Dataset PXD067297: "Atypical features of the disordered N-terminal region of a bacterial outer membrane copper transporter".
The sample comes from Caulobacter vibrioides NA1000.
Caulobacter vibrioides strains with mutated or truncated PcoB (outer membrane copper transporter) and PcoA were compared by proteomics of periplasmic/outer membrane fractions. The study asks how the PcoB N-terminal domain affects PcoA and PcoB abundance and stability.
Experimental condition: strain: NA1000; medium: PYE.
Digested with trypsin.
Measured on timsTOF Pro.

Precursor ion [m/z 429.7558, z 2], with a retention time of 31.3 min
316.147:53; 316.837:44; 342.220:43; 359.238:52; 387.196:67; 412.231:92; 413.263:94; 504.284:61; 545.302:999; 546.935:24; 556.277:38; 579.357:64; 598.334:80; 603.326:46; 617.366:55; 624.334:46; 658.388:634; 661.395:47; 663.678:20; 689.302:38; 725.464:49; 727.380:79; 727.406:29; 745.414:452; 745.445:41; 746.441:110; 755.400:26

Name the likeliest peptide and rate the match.
#1 LSLDAALR (confidence 0.95)

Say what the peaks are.
359.238 -> y3; 545.302 -> y5; 658.388 -> y6; 745.414 -> y7; 342.220 -> y3-NH3; 727.406 -> y7-H2O

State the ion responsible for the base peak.
The peak at m/z 545.302 is assigned to y5, which represents the last 5 residues (DAALR), charge 1+.

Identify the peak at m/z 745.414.
That's y7 at m/z 745.414, in other words the last 7 residues (SLDAALR), charge 1+.

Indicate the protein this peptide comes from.
Iron-regulated outer membrane virulence protein (CCNA_01196, A0A0H3C8V7), residues 579 to 586 (not unique: other genes encoding it, 1).